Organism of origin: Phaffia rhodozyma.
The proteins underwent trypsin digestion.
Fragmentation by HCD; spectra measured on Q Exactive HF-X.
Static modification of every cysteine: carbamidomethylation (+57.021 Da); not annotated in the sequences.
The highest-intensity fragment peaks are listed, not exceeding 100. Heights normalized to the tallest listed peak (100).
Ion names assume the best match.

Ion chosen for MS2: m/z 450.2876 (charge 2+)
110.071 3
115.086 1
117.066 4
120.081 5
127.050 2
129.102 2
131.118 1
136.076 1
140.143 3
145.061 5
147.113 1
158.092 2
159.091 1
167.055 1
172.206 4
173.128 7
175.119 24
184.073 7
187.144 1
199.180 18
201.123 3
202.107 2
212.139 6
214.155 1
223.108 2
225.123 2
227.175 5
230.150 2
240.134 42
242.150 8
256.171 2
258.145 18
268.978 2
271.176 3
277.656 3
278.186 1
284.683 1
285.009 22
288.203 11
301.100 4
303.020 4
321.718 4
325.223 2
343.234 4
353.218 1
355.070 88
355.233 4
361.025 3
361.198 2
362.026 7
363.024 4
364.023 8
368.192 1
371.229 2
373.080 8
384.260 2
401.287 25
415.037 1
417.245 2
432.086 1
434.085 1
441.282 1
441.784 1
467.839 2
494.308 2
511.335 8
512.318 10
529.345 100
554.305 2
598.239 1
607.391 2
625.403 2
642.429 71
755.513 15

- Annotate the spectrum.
  m/z 175.12: y1+
m/z 288.20: y2+
m/z 401.29: y3+
m/z 529.35: y4+
m/z 642.43: y5+
m/z 321.72: y5++
m/z 755.51: y6+
m/z 145.06: b2+
m/z 258.15: b3+
m/z 371.23: b4+
m/z 158.09: y1-NH3+
m/z 271.18: y2-NH3+
m/z 384.26: y3-NH3+
m/z 511.34: y4-H2O+
m/z 512.32: y4-NH3+
m/z 625.40: y5-NH3+
m/z 127.05: b2-H2O+
m/z 240.13: b3-H2O+
m/z 353.22: b4-H2O+
m/z 117.07: a2+
m/z 230.15: a3+
m/z 343.23: a4+
m/z 441.28: precursor-H2O++
m/z 173.13: internal SL-CO
m/z 199.18: internal LI-CO
m/z 201.12: internal SL
m/z 214.16: internal IQ-CO
m/z 227.18: internal LI
m/z 242.15: internal IQ
m/z 355.23: internal LIQ
m/z 441.78: precursor-H2O++ isotope

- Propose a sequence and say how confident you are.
  GSLIQLLR [99%]

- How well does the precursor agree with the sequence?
  The error is +0.7 ppm relative to the theoretical m/z of 450.2873.